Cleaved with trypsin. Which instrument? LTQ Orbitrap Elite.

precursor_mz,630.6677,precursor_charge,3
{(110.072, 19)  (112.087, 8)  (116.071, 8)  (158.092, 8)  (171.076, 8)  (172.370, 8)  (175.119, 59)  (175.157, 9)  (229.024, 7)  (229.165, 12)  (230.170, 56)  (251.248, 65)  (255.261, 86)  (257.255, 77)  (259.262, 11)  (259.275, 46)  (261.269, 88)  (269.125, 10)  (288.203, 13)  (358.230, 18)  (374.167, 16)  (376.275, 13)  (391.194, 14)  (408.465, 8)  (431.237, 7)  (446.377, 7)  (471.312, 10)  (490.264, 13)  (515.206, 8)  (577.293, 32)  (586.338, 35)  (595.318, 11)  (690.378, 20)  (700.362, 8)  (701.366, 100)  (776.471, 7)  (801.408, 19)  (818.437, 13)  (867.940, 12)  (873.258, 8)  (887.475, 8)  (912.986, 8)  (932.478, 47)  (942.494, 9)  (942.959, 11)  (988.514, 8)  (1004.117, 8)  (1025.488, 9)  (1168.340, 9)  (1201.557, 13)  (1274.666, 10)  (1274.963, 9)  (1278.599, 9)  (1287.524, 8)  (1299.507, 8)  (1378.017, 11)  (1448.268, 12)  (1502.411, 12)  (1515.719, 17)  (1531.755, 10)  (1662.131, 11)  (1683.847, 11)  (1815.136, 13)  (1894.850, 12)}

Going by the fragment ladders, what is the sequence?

The precursor's neutral mass is 1888.981 Da, given m/z 630.6677 and charge 3+.

For the y series, read from the C-terminus and start from water plus a proton (19.018):
y1 175.119: +156.101 = R
y3 391.194: +216.075 = possibly D + T, or E + S (order not shown)
y4 490.264: +99.070 = V
y5 577.293: +87.029 = S
y6 690.378: +113.085 = L/I
y7 818.437: +128.059 = Q
y8 932.478: +114.041 = N
Between the last y ion and the whole peptide (MH+): 957.51 = a gap (residues unknown)

b ions in order from the N-terminus, measured from a proton (1.007):
b1 358.230: +357.223 = Q with the terminal +229.16
b2 471.312: +113.082 = L/I
b3 586.338: +115.026 = D
b4 701.366: +115.028 = D

Between the cleavages of b 701.366 and y 932.478, by the precursor mass: 257.15 = possibly R + T (order not shown)

Reading, N- to C-terminus: (+229.16)-QLDD[257.15 Da]NQLSV[216.075 Da]R (unresolved stretches are given as masses). Read L as L or I.

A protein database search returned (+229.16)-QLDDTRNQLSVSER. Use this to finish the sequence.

257.15 = TR (calculated 257.149)
216.075 = SE (calculated 216.075)
Peptide mass: 1888.981 Da (calculated).

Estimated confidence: 0.99
Peak assignments: y1 = 175.119, y3 = 391.194, y4 = 490.264, y5 = 577.293, y6 = 690.378, y7 = 818.437, y8 = 932.478, y10++ = 595.318, b1 = 358.230, b2 = 471.312, b3 = 586.338, b4 = 701.366, y1-NH3 = 158.092, y3-NH3 = 374.167, y7-NH3 = 801.408, imm R-NH3 = 112.087, intact tag = 230.170